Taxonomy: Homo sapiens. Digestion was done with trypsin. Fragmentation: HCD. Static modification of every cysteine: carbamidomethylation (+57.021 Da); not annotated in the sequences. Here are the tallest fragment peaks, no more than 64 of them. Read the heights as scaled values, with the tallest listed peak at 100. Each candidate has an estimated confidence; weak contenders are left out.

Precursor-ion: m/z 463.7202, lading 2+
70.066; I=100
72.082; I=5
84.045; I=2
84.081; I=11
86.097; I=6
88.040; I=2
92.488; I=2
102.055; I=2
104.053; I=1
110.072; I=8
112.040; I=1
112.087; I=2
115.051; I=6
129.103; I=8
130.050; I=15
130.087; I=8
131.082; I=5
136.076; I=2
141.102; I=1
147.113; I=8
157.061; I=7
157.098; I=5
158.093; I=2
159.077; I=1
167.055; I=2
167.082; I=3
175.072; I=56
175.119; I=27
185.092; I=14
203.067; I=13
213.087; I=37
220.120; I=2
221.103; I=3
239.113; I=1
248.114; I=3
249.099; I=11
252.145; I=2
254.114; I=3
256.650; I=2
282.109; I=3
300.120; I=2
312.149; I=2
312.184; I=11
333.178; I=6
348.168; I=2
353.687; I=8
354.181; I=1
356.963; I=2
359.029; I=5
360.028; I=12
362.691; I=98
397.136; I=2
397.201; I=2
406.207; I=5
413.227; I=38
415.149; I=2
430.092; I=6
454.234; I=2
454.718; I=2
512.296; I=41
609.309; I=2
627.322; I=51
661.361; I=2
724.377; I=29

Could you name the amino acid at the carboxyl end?
That is arginine (R).

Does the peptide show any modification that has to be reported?
No, none.

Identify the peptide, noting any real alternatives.
1) DSPDVTHR (firm)

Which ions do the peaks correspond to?
70.066 immonium P | 72.082 immonium V | 88.040 a1 | 110.072 immonium H | 112.087 immonium R-17 | 157.098 internal SP-28 | 158.093 y1-17 | 167.082 internal SP-18 | 175.072 a2 | 175.119 y1 | 185.092 internal SP | 203.067 b2 | 213.087 internal PD | 221.103 internal TH-18 | 239.113 internal TH | 256.650 y4^2 | 282.109 b3-18 | 300.120 b3 | 353.687 y6-18^2 | 354.181 y6-17^2 | 362.691 y6^2 | 397.136 b4-18 | 397.201 y7-18^2 | 406.207 y7^2 | 413.227 y3 | 415.149 b4 | 454.718 p-18^2 | 512.296 y4 | 609.309 y5-18 | 627.322 y5 | 724.377 y6

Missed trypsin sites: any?
No site was missed.

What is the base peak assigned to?
That's immonium P at m/z 70.066, in other words the immonium ion of proline.